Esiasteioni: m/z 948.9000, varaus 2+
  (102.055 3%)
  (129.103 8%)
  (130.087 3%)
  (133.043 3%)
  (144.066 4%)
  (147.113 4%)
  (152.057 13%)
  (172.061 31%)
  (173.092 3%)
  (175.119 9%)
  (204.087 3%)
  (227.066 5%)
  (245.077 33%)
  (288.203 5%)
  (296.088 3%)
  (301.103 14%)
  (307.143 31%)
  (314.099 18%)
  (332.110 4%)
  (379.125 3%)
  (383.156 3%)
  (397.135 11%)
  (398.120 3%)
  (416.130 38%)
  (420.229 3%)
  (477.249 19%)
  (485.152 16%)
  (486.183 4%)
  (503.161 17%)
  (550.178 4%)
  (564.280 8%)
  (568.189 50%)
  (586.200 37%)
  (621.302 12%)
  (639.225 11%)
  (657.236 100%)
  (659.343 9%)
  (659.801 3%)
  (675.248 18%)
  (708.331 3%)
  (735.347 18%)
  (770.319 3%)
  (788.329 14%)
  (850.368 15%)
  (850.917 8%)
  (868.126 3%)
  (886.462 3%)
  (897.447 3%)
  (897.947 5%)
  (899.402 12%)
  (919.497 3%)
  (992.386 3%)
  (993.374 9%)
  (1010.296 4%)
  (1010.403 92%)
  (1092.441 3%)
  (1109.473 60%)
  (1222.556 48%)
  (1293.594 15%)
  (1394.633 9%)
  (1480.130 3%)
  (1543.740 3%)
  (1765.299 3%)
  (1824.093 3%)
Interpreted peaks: [(147.113, "y1 +K"), (307.143, "y2 +C(cam)"), (420.229, "y3 +L"), (477.249, "y4 +G"), (564.280, "y5 +S"), (621.302, "y6 +G"), (735.347, "y7 +N"), (850.368, "y8 +D"), (1010.403, "y9 +C(cam)"), (1109.473, "y10 +V"), (1222.556, "y11 +L"), (1293.594, "y12 +A"), (1394.633, "y13 +T"), (172.061, "b1 +(ac)-E"), (301.103, "b2 +E"), (416.130, "b3 +D"), (503.161, "b4 +S"), (675.248, "b6 +TA"), (788.329, "b7 +L"), (129.103, "y1-H2O"), (130.087, "y1-NH3"), (992.386, "y9-H2O"), (993.374, "y9-NH3"), (1092.441, "y10-NH3"), (398.120, "b3-H2O"), (485.152, "b4-H2O"), (586.200, "b5-H2O"), (657.236, "b6-H2O"), (770.319, "b7-H2O"), (144.066, "a1"), (173.092, "int(TA)"), (227.066, "int(ED-H2O)"), (245.077, "int(ED)"), (314.099, "int(EDS-H2O)"), (332.110, "int(EDS)"), (102.055, "E immonium"), (133.043, "C(cam) immonium")]
Candidate: (ac)-EEDSTALVC(cam)DNGSGLC(cam)K - almost certain, 99%
Calculated monoisotopic mass: 1895.7877 Da
Precursor mass error: -1.2 ppm
Matched intensity: 79%
Protein match: Actin, aortic smooth muscle (ACTA2, P62736)
Taxon: Homo sapiens
Precursor neutral mass: 1895.785 Da
Stretches of unproven order: none

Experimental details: Species of origin: Homo sapiens. Conditions of this sample: method: Q Exactive. Precursors were fragmented using HCD.